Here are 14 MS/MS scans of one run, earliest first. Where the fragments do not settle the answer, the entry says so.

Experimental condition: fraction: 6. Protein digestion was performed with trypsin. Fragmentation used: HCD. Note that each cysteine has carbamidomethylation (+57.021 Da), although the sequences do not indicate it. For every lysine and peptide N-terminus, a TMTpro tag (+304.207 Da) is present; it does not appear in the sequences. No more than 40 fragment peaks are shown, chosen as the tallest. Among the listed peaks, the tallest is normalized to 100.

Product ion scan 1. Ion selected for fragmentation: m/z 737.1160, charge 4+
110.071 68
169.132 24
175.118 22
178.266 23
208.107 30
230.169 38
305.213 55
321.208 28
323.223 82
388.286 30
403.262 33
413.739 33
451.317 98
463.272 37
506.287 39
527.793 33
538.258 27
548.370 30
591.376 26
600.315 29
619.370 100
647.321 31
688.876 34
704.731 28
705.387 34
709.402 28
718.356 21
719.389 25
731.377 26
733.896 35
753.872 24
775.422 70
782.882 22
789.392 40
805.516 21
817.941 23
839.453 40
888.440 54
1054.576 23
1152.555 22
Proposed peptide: SNISS(ph)PVTPTAASSS(ph)STTPTRK
Match confidence: speculative, 15%
Close rivals: SNISS(ph)PVTPTAASS(ph)SSTTPTRK (speculative, 15%); SNISS(ph)PVTPTAASSSS(ph)TTPTRK (speculative, 10%); SNISS(ph)PVTPTAASSSSTT(ph)PTRK (speculative, 10%)
Peak labels, taking the likeliest candidate: 451.317 (y1); 805.516 (y4); 403.262 (y4^2); 718.356 (y10^2); 753.872 (y11^2); 789.392 (y12^2); 888.440 (y14^2); 506.287 (b2); 619.370 (b3); 839.453 (y14-H3PO4^2); 775.422 (b5-H3PO4); 1152.555 (b8-H2O); 591.376 (a3); 305.213 (cleaved tag)

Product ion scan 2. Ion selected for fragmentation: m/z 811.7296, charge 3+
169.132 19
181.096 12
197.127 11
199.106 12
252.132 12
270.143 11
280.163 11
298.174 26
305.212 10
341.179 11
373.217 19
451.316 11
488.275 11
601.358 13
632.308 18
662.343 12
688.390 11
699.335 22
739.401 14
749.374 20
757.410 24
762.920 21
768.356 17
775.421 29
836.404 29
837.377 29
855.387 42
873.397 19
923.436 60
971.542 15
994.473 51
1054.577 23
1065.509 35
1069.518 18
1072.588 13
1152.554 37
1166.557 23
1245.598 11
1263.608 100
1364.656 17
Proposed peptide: S(ph)NISSPVTPTAASSSSTTPTR
Match confidence: firm, 98%
Molecular formula: C91[13C]7H167N26[15N]2O41P; Intensity explained: 86%
Peak labels: 373.217 (y3); 662.343 (y6); 749.374 (y7); 836.404 (y8); 923.436 (y9); 994.473 (y10); 1065.509 (y11); 1166.557 (y12); 1263.608 (y13); 632.308 (y13^2); 1364.656 (y14); 699.335 (b3); 873.397 (b5); 1069.518 (b7); 1245.598 (y13-H2O); 488.275 (b2-H3PO4); 601.358 (b3-H3PO4); 688.390 (b4-H3PO4); 768.356 (b4-H2O); 775.421 (b5-H3PO4); 855.387 (b5-H2O); 971.542 (b7-H3PO4); 1072.588 (b8-H3PO4); 1152.554 (b8-H2O); 169.132 (int PV-CO); 181.096 (int TP-H2O); 197.127 (int PV); 199.106 (int TP); 252.132 (int PTA-H2O); 270.143 (int PTA); 280.163 (int PVT-H2O); 298.174 (int PVT); 341.179 (int PTAA); 305.212 (cleaved tag)

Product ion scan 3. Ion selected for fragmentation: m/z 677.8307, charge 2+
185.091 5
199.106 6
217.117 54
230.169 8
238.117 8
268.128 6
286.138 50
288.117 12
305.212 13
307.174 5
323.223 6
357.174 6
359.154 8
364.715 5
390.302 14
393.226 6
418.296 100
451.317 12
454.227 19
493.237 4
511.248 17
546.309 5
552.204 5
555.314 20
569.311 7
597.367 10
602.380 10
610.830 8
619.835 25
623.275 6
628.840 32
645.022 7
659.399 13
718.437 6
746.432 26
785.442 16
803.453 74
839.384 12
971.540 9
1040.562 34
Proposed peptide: LPSGSGPAS(ph)PT
Match confidence: firm, 99%
Molecular formula: C49[13C]7H93N12[15N]2O22P; Intensity explained: 76%; Termini: one end was not made by the enzyme
Peak labels: 217.117 (y2); 552.204 (y5); 418.296 (b1); 602.380 (b3); 659.399 (b4); 746.432 (b5); 803.453 (b6); 971.540 (b8); 199.106 (y2-H2O); 286.138 (y3-H3PO4); 357.174 (y4-H3PO4); 454.227 (y5-H3PO4); 511.248 (y6-H3PO4); 839.384 (y10-H3PO4); 785.442 (b6-H2O); 1040.562 (b9-H3PO4); 390.302 (a1); 718.437 (a5); 628.840 (p-H3PO4^2); 185.091 (int PS); 305.212 (cleaved tag)

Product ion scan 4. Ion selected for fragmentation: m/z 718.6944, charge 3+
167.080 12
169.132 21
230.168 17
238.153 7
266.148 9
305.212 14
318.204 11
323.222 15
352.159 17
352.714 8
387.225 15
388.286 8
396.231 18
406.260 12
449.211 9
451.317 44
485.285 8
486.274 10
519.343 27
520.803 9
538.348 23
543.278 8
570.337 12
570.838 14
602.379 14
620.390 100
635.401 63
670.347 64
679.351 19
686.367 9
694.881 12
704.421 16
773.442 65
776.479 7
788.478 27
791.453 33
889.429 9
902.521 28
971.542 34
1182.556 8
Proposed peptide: TLTPANS(ph)PVSS(ph)PSK
Match confidence: firm, 99%
Molecular formula: C75[13C]14H152N18[15N]4O34P2; Intensity explained: 57%
Peak labels: 451.317 (y1); 538.348 (y2); 635.401 (y3); 318.204 (y3^2); 889.429 (y5); 543.278 (y7^2); 406.260 (b1); 519.343 (b2); 620.390 (b3); 788.478 (b5); 902.521 (b6); 704.421 (y4-H3PO4); 352.714 (y4-H3PO4^2); 791.453 (y5-H3PO4); 396.231 (y5-H3PO4^2); 602.379 (b3-H2O); 971.542 (b7-H3PO4); 305.212 (cleaved tag)

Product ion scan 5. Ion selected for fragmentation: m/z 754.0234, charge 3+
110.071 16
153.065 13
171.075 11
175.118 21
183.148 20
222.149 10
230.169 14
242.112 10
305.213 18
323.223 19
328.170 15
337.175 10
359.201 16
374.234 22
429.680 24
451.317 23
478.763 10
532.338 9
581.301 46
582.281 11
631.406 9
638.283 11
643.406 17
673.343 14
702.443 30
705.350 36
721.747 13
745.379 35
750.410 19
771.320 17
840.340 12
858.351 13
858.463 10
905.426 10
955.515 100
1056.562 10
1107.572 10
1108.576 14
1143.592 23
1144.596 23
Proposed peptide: S(ph)PSDSSTASTPIAEQIER
Match confidence: good, 90%
Molecular formula: C84[13C]7H152N23[15N]2O39P; Intensity explained: 40%
Peak labels: 175.118 (y1); 745.379 (y6); 858.463 (y7); 955.515 (y8); 1056.562 (y9); 1143.592 (y10); 771.320 (b4); 858.351 (b5); 638.283 (b3-H2O); 673.343 (b4-H3PO4); 840.340 (b5-H2O); 305.213 (cleaved tag); 1144.596 (y10 M+1)

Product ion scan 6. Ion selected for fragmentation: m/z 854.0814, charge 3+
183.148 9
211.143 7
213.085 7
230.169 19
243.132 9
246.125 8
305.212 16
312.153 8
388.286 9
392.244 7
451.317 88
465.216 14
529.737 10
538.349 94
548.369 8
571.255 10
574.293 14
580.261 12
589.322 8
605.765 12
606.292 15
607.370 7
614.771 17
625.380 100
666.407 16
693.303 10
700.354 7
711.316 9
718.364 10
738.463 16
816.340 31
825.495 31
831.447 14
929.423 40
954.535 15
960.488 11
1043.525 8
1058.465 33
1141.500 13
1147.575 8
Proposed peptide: SS(ph)QEIETSSCLESLSSK
Match confidence: good, 95%
Molecular formula: C90[13C]14H177N22[15N]4O43PS; Intensity explained: 69%
Peak labels: 451.317 (y1); 538.349 (y2); 625.380 (y3); 738.463 (y4); 825.495 (y5); 954.535 (y6); 392.244 (b1); 816.340 (b4); 929.423 (b5); 1058.465 (b6); 607.370 (y3-H2O); 589.322 (b3-H3PO4); 718.364 (b4-H3PO4); 831.447 (b5-H3PO4); 960.488 (b6-H3PO4); 1141.500 (b7-H2O); 243.132 (int EI); 305.212 (cleaved tag)

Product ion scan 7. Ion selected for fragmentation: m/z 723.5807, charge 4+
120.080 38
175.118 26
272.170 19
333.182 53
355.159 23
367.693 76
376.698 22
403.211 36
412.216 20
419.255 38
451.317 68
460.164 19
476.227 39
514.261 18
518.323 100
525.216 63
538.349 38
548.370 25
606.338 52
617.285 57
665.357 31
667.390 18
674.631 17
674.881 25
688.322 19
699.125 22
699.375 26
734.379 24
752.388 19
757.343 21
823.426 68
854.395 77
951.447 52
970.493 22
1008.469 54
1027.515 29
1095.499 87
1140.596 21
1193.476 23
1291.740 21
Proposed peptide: NVM(ox)SAFGLTDDQVSGPPS(ph)APTEDR
Match confidence: firm, 99%
Molecular formula: C112[13C]7H189N30[15N]2O47PS; Intensity explained: 62%
Peak labels: 175.118 (y1); 617.285 (y5); 688.322 (y6); 525.216 (y9^2); 1193.476 (y11); 419.255 (b1); 518.323 (b2); 665.357 (b3); 752.388 (b4); 823.426 (b5); 970.493 (b6); 1027.515 (b7); 1140.596 (b8); 757.343 (y7-H3PO4); 854.395 (y8-H3PO4); 951.447 (y9-H3PO4); 476.227 (y9-H3PO4^2); 1008.469 (y10-H3PO4); 1095.499 (y11-H3PO4); 734.379 (b4-H2O); 460.164 (int TDDQ); 120.080 (F immonium)

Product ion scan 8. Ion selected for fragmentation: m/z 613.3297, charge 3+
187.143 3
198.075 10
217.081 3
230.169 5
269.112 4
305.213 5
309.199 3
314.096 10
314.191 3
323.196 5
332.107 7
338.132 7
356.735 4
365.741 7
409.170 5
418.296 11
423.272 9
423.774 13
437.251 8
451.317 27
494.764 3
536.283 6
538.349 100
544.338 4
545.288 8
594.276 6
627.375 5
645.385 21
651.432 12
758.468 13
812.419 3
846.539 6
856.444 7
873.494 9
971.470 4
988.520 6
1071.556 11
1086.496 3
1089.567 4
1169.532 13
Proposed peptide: IGS(ph)TIDDTISK
Match confidence: good, 90%
Close rivals: IGST(ph)IDDTISK (speculative, 10%)
Molecular formula: C64[13C]14H135N14[15N]4O29P; Intensity explained: 66%
Peak labels, taking the likeliest candidate: 451.317 (y1); 538.349 (y2); 651.432 (y3); 418.296 (b1); 856.444 (b5); 971.470 (b6); 1086.496 (b7); 544.338 (b3-H3PO4); 645.385 (b4-H3PO4); 758.468 (b5-H3PO4); 873.494 (b6-H3PO4); 988.520 (b7-H3PO4); 1089.567 (b8-H3PO4); 1169.532 (b8-H2O); 217.081 (int DT); 314.096 (int DDT-H2O); 332.107 (int DDT); 305.213 (cleaved tag)

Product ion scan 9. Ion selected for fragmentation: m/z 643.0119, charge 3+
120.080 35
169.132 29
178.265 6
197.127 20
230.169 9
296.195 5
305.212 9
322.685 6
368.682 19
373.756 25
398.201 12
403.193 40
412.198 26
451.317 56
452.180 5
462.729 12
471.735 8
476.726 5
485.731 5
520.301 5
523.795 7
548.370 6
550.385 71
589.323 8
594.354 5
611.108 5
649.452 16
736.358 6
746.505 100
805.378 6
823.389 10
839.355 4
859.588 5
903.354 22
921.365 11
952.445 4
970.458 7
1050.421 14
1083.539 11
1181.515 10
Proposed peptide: TNS(ph)M(ox)SFLPVVK
Match confidence: good, 95%
Molecular formula: C71[13C]14H142N15[15N]4O26PS; Intensity explained: 71%
Peak labels: 451.317 (y1); 550.385 (y2); 649.452 (y3); 746.505 (y4); 373.756 (y4^2); 859.588 (y5); 520.301 (b2); 921.365 (b5); 1181.515 (b7); 589.323 (b3-H3PO4); 736.358 (b4-H3PO4); 823.389 (b5-H3PO4); 903.354 (b5-H2O); 970.458 (b6-H3PO4); 1050.421 (b6-H2O); 1083.539 (b7-H3PO4); 169.132 (int PV-CO); 197.127 (int PV); 296.195 (int PVV); 120.080 (F immonium); 305.212 (cleaved tag)

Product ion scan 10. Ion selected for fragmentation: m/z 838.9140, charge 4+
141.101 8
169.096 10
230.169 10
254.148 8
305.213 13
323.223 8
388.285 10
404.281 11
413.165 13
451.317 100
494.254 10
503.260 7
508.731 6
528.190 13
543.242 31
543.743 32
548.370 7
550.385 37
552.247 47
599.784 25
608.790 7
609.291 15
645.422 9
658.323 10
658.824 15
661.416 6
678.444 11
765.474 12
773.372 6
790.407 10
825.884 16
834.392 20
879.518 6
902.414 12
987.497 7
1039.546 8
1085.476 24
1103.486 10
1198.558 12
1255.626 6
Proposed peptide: VS(ph)TTENSLVALSVPAEDDTCNSQVK
Match confidence: tentative, 60%
Close rivals: VST(ph)TENSLVALSVPAEDDTCNSQVK (speculative, 30%); VSTT(ph)ENSLVALSVPAEDDTCNSQVK (speculative, 10%)
Peak labels, taking the likeliest candidate: 451.317 (y1); 550.385 (y2); 678.444 (y3); 765.474 (y4); 879.518 (y5); 1039.546 (y6); 1255.626 (y8); 834.392 (y12^2); 404.281 (b1); 773.372 (b4); 902.414 (b5); 1103.486 (b7); 661.416 (y3-NH3); 825.884 (y12-NH3^2); 1085.476 (b7-H2O); 1198.558 (b8-H2O); 141.101 (int PA-CO); 169.096 (int PA); 413.165 (int PAED); 528.190 (int PAEDD); 305.213 (cleaved tag)

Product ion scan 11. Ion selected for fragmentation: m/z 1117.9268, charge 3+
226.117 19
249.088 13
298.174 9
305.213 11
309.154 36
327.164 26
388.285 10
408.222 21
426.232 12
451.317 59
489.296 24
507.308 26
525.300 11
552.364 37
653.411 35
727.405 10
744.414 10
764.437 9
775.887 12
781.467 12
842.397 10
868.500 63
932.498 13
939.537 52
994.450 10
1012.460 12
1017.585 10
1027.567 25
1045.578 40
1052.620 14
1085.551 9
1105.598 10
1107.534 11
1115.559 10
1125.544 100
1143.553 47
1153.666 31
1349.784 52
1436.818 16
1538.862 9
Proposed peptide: TTPS(ph)ATSLPQTVVM(ox)TSPVTLASQTTK
Match confidence: fair, 80%
Close rivals: TT(ph)PSATSLPQTVVM(ox)TSPVTLASQTTK (speculative, 10%); TTPSAT(ph)SLPQTVVM(ox)TSPVTLASQTTK (speculative, 5%)
Peak labels, taking the likeliest candidate: 451.317 (y1); 552.364 (y2); 653.411 (y3); 781.467 (y4); 868.500 (y5); 939.537 (y6); 1052.620 (y7); 1153.666 (y8); 1349.784 (y10); 1436.818 (y11); 507.308 (b2); 842.397 (b5); 1143.553 (b8); 764.437 (y4-NH3); 489.296 (b2-H2O); 744.414 (b5-H3PO4); 932.498 (b7-H3PO4); 1012.460 (b7-H2O); 1045.578 (b8-H3PO4); 1125.544 (b8-H2O); 1115.559 (a8); 226.117 (int PQ); 249.088 (int M(ox)T); 298.174 (int SLP); 309.154 (int PQT-H2O); 327.164 (int PQT); 426.232 (int SLPQ); 525.300 (int PQTVV); 305.213 (cleaved tag)

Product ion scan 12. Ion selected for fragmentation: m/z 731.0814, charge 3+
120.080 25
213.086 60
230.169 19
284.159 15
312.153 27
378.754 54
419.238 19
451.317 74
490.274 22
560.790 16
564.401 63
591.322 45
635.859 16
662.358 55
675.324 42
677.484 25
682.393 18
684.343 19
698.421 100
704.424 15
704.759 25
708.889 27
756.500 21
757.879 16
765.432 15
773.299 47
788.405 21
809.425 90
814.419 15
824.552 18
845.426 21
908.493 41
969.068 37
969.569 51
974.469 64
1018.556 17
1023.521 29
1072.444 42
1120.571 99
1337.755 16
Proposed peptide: LRLS(ph)PSEEAFILK
Match confidence: firm, 98%
Molecular formula: C85[13C]14H166N19[15N]4O29P; Intensity explained: 40%
Peak labels: 451.317 (y1); 564.401 (y2); 677.484 (y3); 824.552 (y4); 1337.755 (y9); 809.425 (y11^2); 684.343 (b9^2); 757.879 (b10^2); 814.419 (b11^2); 756.500 (b4-H3PO4); 378.754 (b4-H3PO4^2); 708.889 (b10-H3PO4^2); 765.432 (b11-H3PO4^2); 698.421 (p-H3PO4^3); 120.080 (F immonium)

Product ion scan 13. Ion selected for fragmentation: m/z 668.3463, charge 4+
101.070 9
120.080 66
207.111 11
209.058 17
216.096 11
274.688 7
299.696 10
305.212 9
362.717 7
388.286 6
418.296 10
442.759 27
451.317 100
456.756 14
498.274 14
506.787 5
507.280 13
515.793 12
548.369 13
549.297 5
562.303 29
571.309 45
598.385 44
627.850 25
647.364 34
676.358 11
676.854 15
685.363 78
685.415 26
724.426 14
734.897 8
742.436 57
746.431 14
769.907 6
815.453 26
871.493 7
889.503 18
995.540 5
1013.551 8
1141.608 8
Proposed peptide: LGGDVS(ph)PTQIDVSQFGSFK
Match confidence: firm, 98%
Molecular formula: C104[13C]14H187N24[15N]4O39P; Intensity explained: 57%
Peak labels: 451.317 (y1); 598.385 (y2); 299.696 (y2^2); 685.415 (y3); 742.436 (y4); 889.503 (y5); 418.296 (b1); 647.364 (b4); 746.431 (b5); 724.426 (y4-H2O); 362.717 (y4-H2O^2); 871.493 (y5-H2O); 815.453 (b6-H3PO4); 1013.551 (b8-H3PO4); 1141.608 (b9-H3PO4); 216.096 (int SQ); 101.070 (Q immonium); 120.080 (F immonium); 305.212 (cleaved tag)

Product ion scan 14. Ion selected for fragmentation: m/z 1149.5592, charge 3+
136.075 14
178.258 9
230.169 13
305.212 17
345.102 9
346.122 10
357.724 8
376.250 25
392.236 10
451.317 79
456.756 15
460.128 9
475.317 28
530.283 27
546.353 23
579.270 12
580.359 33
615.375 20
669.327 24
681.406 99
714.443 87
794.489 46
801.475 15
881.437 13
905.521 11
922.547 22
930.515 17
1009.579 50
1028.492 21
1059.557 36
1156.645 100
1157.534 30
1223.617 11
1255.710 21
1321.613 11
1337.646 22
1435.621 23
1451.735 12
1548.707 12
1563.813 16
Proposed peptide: AVAS(ph)VSEEYDLLDDGGDAVFSQLTEK
Match confidence: firm, 99%
Molecular formula: C135[13C]14H235N30[15N]4O56P; Intensity explained: 85%
Peak labels: 451.317 (y1); 580.359 (y2); 681.406 (y3); 794.489 (y4); 922.547 (y5); 1009.579 (y6); 1156.645 (y7); 1255.710 (y8); 376.250 (b1); 475.317 (b2); 546.353 (b3); 1028.492 (b7); 1157.534 (b8); 1435.621 (b10); 1548.707 (b11); 905.521 (y5-NH3); 615.375 (b4-H3PO4); 714.443 (b5-H3PO4); 801.475 (b6-H3PO4); 881.437 (b6-H2O); 930.515 (b7-H3PO4); 1059.557 (b8-H3PO4); 1337.646 (b10-H3PO4); 1563.813 (b12-H3PO4); 345.102 (int DDGG); 346.122 (int SEE); 136.075 (Y immonium); 305.212 (cleaved tag)